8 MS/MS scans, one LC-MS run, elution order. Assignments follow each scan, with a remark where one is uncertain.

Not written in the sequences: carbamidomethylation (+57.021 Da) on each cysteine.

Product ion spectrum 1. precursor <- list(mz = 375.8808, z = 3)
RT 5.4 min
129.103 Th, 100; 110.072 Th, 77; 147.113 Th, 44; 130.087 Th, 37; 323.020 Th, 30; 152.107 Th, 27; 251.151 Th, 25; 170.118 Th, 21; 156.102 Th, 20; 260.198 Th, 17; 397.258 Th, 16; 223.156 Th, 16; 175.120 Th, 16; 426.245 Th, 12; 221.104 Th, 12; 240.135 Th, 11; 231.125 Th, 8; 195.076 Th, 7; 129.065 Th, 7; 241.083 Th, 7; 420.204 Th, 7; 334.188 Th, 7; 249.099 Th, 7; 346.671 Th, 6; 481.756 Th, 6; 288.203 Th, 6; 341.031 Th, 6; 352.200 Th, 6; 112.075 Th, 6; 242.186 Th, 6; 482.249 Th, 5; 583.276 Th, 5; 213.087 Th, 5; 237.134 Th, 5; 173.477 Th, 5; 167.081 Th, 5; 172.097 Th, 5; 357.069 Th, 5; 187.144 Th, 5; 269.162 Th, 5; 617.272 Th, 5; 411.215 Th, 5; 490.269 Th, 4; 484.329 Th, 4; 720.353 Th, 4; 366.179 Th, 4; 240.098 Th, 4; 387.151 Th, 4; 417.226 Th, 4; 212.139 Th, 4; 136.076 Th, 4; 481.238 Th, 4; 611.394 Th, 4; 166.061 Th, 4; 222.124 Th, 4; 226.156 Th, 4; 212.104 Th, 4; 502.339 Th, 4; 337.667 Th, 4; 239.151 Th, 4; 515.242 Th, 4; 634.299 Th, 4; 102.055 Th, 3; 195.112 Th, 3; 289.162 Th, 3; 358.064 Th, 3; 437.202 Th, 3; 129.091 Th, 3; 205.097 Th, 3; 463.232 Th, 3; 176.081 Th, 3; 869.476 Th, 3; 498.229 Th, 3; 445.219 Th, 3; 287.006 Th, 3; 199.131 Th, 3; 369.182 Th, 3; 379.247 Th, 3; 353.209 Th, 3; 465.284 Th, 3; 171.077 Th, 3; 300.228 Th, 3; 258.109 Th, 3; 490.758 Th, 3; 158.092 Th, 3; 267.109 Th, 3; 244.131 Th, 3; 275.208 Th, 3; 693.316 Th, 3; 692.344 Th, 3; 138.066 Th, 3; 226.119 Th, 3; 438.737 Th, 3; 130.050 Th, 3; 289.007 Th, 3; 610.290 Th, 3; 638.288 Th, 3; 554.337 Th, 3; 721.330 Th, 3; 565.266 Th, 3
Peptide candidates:
1) KQEEK[hydroxyisobutyryl]HLK [highly likely, 90%]
PTMs: hydroxyisobutyrylation on K5 | Neutral mass: 1124.621 Da
Fragment annotation: 102.055: immonium E, 110.072: immonium H, 129.103: y(1)-H2O, 130.087: y(1)-NH3, 147.113: y(1), 199.131: y(3) 2+, 239.151: b(2)-H2O, 240.135: b(2)-NH3, 242.186: y(2)-H2O, 260.198: y(2), 369.182: b(3)-NH3, 379.247: y(3)-H2O, 387.151: int(QEE), 397.258: y(3), 465.284: int(K[hydroxyisobutyryl]HL), 481.756: b(7)-NH3 2+, 490.269: b(7) 2+, 490.758: y(7)-NH3 2+, 498.229: b(4)-NH3, 515.242: b(4), 611.394: y(4), 869.476: y(6)

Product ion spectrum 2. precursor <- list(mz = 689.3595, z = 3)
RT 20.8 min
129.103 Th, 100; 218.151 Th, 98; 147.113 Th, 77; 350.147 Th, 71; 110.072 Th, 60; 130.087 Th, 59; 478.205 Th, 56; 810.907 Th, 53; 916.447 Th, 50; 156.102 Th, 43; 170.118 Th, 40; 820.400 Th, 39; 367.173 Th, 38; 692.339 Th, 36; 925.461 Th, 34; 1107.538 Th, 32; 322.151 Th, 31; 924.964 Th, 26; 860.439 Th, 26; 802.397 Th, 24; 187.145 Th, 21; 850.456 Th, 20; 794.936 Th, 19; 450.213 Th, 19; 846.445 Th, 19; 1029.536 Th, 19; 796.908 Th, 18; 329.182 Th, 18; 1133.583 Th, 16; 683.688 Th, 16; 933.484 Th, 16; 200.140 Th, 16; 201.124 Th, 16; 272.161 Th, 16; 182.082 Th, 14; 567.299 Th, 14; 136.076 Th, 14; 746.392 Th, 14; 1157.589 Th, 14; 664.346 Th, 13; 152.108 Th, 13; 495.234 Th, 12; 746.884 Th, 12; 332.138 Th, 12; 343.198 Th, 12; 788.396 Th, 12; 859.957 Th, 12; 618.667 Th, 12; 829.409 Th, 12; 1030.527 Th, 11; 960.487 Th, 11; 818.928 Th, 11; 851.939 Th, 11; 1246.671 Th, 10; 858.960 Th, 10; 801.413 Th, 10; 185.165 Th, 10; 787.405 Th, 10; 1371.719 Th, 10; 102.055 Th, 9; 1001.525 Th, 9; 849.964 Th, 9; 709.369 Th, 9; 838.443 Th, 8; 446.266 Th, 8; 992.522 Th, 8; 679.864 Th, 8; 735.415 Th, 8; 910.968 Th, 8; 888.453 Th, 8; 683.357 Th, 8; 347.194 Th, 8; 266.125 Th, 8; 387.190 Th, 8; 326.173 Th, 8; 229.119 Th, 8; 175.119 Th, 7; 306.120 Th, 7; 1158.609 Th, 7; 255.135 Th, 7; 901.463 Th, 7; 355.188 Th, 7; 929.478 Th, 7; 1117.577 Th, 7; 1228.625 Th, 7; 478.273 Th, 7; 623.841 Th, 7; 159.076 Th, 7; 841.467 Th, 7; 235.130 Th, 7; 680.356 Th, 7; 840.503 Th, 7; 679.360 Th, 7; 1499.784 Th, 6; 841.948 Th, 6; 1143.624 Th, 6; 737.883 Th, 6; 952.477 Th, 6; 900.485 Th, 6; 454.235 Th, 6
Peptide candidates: unknown
Neutral mass: 2065.057 Da

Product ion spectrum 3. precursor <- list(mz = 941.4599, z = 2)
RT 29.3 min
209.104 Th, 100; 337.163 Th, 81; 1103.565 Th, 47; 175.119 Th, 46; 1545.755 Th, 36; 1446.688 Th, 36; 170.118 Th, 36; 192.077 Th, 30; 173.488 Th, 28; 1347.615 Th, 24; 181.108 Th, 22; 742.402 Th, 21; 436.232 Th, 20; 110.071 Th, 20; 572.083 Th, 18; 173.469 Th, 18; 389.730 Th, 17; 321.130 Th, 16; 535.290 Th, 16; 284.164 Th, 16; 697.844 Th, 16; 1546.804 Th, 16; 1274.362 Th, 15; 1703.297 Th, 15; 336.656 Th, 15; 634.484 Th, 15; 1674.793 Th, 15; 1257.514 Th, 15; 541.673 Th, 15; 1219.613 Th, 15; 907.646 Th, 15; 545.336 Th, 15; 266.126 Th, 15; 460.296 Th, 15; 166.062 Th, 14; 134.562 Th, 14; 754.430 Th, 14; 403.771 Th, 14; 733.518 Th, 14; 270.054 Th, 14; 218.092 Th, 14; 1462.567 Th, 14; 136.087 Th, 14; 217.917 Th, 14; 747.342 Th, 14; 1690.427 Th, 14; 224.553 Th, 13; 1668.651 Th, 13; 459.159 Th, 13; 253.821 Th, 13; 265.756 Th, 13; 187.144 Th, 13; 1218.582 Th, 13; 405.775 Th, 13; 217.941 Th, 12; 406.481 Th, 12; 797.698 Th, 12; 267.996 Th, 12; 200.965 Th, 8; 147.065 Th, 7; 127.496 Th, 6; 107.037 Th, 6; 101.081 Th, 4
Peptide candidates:
1) AHQVVEDGYEFFAK[hydroxyisobutyryl]R [highly likely, 90%]
PTMs: hydroxyisobutyrylation on K14 | Neutral mass: 1880.905 Da
Fragment annotation: 110.071: immonium H, 175.119: y(1), 181.108: a(2), 209.104: b(2), 266.126: int(HQ), 337.163: b(3), 436.232: b(4), 460.296: y(3), 535.290: b(5), 747.342: b(13) 2+, 754.430: y(5), 1103.565: y(8), 1218.582: y(9), 1347.615: y(10), 1446.688: y(11), 1545.755: y(12)

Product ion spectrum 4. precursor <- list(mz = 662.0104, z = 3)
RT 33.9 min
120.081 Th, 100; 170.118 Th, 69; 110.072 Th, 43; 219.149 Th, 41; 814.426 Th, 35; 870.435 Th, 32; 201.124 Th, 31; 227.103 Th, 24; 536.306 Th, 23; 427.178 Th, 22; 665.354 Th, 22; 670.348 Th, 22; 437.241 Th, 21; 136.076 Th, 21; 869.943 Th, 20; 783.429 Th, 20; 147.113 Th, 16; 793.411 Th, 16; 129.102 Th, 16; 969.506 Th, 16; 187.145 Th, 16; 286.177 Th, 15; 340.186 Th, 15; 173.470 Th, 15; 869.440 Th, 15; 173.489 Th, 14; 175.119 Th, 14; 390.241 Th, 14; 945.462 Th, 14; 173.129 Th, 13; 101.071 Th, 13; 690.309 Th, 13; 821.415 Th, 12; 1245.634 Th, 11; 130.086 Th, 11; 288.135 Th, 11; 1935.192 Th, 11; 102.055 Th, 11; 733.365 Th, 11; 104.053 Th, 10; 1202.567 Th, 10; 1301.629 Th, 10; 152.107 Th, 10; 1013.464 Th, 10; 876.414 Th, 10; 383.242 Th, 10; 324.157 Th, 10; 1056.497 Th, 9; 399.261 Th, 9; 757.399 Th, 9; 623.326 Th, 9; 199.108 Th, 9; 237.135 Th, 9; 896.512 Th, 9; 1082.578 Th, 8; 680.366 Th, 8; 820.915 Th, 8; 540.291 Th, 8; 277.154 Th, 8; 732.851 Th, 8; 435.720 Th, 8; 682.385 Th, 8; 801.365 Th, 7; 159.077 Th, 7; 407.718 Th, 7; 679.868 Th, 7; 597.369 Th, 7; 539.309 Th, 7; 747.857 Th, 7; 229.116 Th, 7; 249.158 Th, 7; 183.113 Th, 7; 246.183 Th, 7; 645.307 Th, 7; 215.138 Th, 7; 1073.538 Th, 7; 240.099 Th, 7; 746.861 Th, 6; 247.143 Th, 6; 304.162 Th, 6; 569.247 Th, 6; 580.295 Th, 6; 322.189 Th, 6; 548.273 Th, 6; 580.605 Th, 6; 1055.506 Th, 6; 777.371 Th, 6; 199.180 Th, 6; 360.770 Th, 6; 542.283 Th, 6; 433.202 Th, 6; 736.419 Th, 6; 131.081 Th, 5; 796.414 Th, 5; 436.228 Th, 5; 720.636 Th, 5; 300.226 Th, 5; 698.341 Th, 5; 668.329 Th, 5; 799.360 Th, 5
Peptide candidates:
1) VFPPEIVEQMGCK[hydroxyisobutyryl]HVK [highly likely, 90%]
PTMs: hydroxyisobutyrylation on K13 | Neutral mass: 1983.009 Da
Fragment annotation: 101.071: immonium Q, 102.055: immonium E, 104.053: immonium M, 110.072: immonium H, 120.081: immonium F, 129.102: y(1)-H2O, 130.086: y(1)-NH3, 147.113: y(1), 219.149: a(2), 246.183: y(2), 247.143: b(2), 324.157: int(PPE), 340.186: int(PEI), 383.242: y(3), 407.718: y(6) 2+, 437.241: int(PPEI), 536.306: int(PPEIV), 569.247: int(GCK[hydroxyisobutyryl]H), 597.369: y(4), 665.354: b(6)-H2O, 757.399: y(5), 814.426: y(6), 820.915: y(13) 2+, 821.415: y(13) 2+ isotope, 869.440: y(14) 2+, 869.943: y(14) 2+ isotope, 945.462: y(7), 1056.497: y(8)-NH3, 1073.538: y(8), 1202.567: y(9), 1301.629: y(10)

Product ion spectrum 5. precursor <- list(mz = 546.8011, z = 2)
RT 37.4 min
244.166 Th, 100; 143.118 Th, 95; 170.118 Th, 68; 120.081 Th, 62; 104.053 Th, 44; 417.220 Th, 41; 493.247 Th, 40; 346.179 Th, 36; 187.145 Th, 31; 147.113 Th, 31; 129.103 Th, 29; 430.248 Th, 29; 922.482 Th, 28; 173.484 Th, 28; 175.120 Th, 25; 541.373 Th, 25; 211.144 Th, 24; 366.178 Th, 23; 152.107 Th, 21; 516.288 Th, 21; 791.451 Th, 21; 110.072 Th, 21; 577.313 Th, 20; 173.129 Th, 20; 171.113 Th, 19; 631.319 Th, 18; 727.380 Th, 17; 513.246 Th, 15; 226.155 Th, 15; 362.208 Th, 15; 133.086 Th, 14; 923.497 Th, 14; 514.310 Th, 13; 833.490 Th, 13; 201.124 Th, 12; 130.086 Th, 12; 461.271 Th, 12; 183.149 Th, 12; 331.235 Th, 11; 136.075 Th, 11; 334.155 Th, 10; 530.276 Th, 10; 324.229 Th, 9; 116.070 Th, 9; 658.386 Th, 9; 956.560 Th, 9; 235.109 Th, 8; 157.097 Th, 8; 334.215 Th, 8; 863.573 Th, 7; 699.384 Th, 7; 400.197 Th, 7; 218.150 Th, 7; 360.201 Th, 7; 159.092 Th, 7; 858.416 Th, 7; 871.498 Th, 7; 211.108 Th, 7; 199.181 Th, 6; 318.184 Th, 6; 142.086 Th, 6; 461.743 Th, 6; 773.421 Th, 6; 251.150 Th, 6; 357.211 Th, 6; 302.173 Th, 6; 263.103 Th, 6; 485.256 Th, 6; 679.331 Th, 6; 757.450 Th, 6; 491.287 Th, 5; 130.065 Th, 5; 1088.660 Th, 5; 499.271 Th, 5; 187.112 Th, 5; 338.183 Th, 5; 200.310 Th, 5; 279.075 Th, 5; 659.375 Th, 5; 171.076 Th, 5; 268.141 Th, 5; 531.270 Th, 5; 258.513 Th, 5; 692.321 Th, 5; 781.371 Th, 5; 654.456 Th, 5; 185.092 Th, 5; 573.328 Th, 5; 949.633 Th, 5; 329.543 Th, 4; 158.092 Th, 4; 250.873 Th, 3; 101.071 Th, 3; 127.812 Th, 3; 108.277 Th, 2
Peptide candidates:
1) GLMK[hydroxyisobutyryl]FWPK [highly likely, 90%]
PTMs: hydroxyisobutyrylation on K4 | Neutral mass: 1091.588 Da
Fragment annotation: 104.053: immonium M, 120.081: immonium F, 129.103: y(1)-H2O, 130.086: y(1)-NH3, 143.118: a(2), 147.113: y(1), 159.092: immonium W, 171.113: b(2), 226.155: y(2)-H2O, 244.166: y(2), 430.248: y(3), 461.743: y(6) 2+, 493.247: int(MK[hydroxyisobutyryl]F), 516.288: b(4), 577.313: y(4), 679.331: int(MK[hydroxyisobutyryl]FW), 791.451: y(5), 922.482: y(6)

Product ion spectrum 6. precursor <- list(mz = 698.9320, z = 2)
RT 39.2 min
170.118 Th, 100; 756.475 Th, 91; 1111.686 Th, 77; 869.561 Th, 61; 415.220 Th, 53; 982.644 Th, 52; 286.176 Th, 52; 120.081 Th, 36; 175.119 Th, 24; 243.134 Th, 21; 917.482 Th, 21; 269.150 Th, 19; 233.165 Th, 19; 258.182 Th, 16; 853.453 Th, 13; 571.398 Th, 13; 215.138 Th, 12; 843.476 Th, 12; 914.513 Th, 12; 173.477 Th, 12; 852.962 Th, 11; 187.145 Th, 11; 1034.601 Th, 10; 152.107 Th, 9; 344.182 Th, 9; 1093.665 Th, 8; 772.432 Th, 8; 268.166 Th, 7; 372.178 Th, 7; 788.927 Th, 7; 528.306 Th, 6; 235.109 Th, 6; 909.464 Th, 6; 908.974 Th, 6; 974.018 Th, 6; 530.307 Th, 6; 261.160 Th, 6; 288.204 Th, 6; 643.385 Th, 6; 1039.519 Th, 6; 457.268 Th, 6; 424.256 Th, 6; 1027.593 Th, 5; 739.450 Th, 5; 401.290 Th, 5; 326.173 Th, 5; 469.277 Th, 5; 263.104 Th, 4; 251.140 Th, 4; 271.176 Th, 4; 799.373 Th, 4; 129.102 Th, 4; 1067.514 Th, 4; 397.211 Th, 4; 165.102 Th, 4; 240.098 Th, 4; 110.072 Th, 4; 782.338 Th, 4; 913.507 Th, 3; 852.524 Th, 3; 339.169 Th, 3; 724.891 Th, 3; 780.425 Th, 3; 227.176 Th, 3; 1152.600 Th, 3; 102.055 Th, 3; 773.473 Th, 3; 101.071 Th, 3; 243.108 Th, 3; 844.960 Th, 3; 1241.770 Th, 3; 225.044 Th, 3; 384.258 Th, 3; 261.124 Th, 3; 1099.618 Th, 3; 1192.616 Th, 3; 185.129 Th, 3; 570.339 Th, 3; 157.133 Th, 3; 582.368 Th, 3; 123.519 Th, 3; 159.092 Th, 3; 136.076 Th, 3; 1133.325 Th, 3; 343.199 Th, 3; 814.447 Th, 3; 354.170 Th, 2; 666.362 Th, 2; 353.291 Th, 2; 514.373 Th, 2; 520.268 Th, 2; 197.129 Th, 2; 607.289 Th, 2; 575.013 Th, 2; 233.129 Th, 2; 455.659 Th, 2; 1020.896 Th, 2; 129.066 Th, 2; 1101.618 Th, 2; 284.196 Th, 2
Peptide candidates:
1) AK[hydroxyisobutyryl]ELLGQGLLLR [highly likely, 90%]
PTMs: hydroxyisobutyrylation on K2 | Neutral mass: 1395.849 Da
Fragment annotation: 101.071: immonium Q, 102.055: immonium E, 175.119: y(1), 215.138: int(EL-CO), 227.176: int(LL), 243.108: int(GQG), 243.134: int(EL), 258.182: a(2), 268.166: b(2)-H2O, 269.150: b(2)-NH3, 271.176: y(2)-NH3, 284.196: int(LLG), 286.176: b(2), 288.204: y(2), 326.173: int(K[hydroxyisobutyryl]E-H2O), 344.182: int(K[hydroxyisobutyryl]E), 384.258: y(3)-NH3, 397.211: b(3)-H2O, 401.290: y(3), 415.220: b(3), 457.268: int(K[hydroxyisobutyryl]EL), 514.373: y(4), 528.306: b(4), 571.398: y(5), 739.450: y(7)-NH3, 756.475: y(7), 852.524: y(8)-NH3, 869.561: y(8), 982.644: y(9), 1093.665: y(10)-H2O, 1111.686: y(10)

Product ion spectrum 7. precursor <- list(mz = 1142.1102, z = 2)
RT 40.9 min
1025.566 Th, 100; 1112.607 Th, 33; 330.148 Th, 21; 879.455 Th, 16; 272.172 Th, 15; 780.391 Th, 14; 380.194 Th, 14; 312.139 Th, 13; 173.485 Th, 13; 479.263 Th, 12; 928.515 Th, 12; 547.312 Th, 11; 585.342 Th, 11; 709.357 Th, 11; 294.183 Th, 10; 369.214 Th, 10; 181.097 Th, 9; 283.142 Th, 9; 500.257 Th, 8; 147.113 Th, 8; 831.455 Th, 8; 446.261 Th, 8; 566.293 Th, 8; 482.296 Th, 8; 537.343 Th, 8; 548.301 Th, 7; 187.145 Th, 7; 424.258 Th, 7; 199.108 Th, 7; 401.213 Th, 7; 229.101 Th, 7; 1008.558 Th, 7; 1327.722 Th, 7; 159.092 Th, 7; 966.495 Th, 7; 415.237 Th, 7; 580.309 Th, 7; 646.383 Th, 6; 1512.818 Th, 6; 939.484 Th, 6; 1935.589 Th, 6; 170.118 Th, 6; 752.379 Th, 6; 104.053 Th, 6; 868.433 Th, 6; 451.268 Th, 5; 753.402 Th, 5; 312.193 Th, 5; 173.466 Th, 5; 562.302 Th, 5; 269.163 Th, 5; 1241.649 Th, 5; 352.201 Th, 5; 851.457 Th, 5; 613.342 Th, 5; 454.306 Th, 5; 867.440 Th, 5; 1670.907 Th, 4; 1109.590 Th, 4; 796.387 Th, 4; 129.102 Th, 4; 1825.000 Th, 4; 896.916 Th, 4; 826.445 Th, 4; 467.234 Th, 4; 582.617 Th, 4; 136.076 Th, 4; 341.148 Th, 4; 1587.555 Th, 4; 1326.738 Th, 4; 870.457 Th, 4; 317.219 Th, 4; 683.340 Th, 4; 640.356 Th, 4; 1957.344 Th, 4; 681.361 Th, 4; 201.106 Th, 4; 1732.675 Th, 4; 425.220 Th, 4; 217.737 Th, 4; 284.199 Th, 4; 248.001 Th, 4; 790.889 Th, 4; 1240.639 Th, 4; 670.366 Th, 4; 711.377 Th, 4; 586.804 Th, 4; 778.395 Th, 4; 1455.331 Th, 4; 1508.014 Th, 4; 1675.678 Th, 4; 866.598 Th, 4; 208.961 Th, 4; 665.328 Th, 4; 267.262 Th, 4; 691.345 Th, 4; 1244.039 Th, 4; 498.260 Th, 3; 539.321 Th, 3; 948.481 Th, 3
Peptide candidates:
1) MPTLGLGTWK[hydroxyisobutyryl]SPPGQVTEAVK [highly likely, 90%]
PTMs: hydroxyisobutyrylation on K10 | Neutral mass: 2282.206 Da
Fragment annotation: 104.053: immonium M, 129.102: y(1)-H2O, 147.113: y(1), 159.092: immonium W, 201.106: a(2), 229.101: b(2), 283.142: int(PGQ), 284.199: int(LGL), 294.183: int(PTL-H2O), 312.139: b(3)-H2O, 312.193: int(PTL), 317.219: y(3), 330.148: b(3), 369.214: int(PTLG), 380.194: int(PPGQ), 425.220: b(4)-H2O, 446.261: y(4), 479.263: int(PPGQV), 500.257: b(5), 539.321: int(PTLGLG), 547.312: y(5), 548.301: y(11)-NH3 2+, 580.309: int(PPGQVT), 585.342: a(6), 613.342: b(6), 646.383: y(6), 670.366: b(7), 753.402: b(8)-H2O, 831.455: y(8), 928.515: y(9), 939.484: b(9)-H2O, 1008.558: y(10)-NH3, 1025.566: y(10), 1112.607: y(11), 1240.639: b(11)-H2O, 1241.649: b(11)-NH3, 1326.738: y(12), 1512.818: y(13), 1670.907: y(15)

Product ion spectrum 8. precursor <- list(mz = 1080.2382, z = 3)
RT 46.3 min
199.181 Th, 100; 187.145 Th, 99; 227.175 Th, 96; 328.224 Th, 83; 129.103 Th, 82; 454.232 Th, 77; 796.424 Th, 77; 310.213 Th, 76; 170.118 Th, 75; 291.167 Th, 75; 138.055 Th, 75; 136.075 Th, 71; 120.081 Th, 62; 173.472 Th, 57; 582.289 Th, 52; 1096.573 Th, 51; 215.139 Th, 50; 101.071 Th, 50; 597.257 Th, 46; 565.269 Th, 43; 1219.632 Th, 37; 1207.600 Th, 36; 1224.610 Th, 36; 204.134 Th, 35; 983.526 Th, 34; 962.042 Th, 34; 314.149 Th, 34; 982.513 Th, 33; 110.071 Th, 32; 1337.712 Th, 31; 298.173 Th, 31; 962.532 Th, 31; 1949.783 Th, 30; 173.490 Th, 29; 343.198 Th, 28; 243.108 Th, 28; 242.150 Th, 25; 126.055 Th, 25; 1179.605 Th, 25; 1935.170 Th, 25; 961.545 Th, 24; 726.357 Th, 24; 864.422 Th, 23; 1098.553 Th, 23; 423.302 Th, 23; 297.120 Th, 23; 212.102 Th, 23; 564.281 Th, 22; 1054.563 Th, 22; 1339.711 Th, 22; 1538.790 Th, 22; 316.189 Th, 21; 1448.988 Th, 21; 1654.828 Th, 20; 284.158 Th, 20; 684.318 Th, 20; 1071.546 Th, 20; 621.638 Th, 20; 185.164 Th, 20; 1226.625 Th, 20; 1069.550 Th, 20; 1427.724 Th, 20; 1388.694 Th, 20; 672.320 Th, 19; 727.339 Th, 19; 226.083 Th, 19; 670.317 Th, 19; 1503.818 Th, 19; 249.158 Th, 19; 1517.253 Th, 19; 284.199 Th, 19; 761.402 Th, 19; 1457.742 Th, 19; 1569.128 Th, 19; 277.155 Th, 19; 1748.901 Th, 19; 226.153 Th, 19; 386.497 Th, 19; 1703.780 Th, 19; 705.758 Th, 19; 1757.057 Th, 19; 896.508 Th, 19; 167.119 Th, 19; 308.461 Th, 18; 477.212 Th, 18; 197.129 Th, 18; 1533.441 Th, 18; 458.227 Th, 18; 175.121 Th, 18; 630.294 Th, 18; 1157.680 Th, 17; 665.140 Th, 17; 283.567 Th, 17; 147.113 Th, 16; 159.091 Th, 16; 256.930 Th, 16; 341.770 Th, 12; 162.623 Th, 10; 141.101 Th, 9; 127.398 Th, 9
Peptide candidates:
1) IITITGTQDQIQNAQYLLQNSVK[hydroxyisobutyryl]QYSGK [about even, 40%]
Neutral mass: 3237.693 Da
Fragment annotation: 101.071: immonium Q, 129.103: y(1)-H2O, 136.075: immonium Y, 147.113: y(1), 199.181: a(2), 204.134: y(2), 227.175: b(2), 291.167: y(3), 310.213: b(3)-H2O, 314.149: int(QNA), 316.189: int(TIT), 328.224: b(3), 423.302: b(4)-H2O, 454.232: y(4), 477.212: int(NAQY), 564.281: y(5)-H2O, 565.269: y(5)-NH3, 582.289: y(5), 796.424: y(6), 982.513: y(8), 1096.573: y(9), 1207.600: y(10)-NH3, 1224.610: y(10), 1337.712: y(11)

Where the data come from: Species sampled: Mus musculus. The peptides result from digestion with trypsin. Spectra were acquired by HCD fragmentation; the instrument was Q Exactive Plus.